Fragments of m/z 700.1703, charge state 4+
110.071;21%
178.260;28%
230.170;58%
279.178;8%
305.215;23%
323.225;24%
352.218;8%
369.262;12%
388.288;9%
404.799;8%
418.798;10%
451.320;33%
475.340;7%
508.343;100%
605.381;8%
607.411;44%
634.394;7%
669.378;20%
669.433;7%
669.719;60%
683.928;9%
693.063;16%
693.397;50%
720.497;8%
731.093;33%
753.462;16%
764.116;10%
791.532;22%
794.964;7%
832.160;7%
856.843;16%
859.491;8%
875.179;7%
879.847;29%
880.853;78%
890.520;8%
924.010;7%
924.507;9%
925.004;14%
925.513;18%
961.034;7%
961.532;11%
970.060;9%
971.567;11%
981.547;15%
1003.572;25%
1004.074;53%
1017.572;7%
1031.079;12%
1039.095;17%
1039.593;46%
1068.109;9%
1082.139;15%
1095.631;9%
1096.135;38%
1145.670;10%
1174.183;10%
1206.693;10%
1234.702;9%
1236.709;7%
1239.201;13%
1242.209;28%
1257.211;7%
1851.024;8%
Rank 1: (tmtpro)-K(tmtpro)VLMEGVRPSN(deam)ADALVGK(tmtpro)
P(correct): 0.80
Close rivals: none in contention
Precursor neutral mass: 2796.652 Da
Peak assignments:
ion	m/z
b1(2+)	369.262
b2(2+)	418.798
y1	451.320
b3(2+)	475.340
y2	508.343
b5(2+)	605.381
y3	607.411
b13(3+)	669.719
b14(3+)	693.397
y4	720.497
b15(3+)	731.093
b16(3+)	764.116
y5	791.532
y13(2+)	794.964
y14(2+)	859.491
y15(2+)	925.004
y15(2+)+i	925.513
y16(2+)	981.547
b13(2+)	1004.074
y17(2+)	1031.079
b14(2+)	1039.593
b15(2+)	1096.135
b16(2+)	1145.670
b17(2+)	1174.183

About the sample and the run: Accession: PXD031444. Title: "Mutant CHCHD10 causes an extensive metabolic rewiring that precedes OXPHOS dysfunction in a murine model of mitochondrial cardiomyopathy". Sample from Mus musculus. Sample conditions: material: heart. Digestion of the proteins employed trypsin. Mass spectrometer Orbitrap Fusion Lumos, fragmentation HCD.